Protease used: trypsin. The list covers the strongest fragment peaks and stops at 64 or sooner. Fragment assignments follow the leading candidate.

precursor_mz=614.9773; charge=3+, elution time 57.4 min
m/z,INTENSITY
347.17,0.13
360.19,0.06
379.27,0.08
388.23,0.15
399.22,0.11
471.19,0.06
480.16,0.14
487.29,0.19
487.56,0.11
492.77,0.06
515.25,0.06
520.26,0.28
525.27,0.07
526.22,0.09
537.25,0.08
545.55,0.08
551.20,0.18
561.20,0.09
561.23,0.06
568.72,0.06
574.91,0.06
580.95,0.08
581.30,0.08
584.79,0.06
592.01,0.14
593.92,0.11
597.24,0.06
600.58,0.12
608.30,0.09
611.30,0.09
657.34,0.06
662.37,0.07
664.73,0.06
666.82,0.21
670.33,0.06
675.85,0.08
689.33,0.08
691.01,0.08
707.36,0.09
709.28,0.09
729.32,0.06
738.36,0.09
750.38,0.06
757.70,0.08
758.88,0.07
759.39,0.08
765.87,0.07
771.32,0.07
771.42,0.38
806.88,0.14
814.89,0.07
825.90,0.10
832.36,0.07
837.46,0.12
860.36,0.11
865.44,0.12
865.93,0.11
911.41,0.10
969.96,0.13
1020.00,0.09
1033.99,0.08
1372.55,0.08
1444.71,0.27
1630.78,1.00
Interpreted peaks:
ion	m/z
b4	399.22
y9++	520.26
y10++	584.79
y6-NH3	657.34
y7	771.42
y14-H2O++	806.88
b15-H2O++	825.90
y15++	865.44
y12	1444.71
y14	1630.78
Best candidate: LVDALYEHMPVIESAR
Certainty: 90%
PTMs: none | Calculated monoisotopic mass: 1841.9346 Da | Matched intensity: 34% | Bonds covered: 6 of 15 | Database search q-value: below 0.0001 | Precursor neutral mass: 1841.910 Da | Residues whose order the peaks leave open: D3-A4, L5-Y6, H8-M9, P10-R16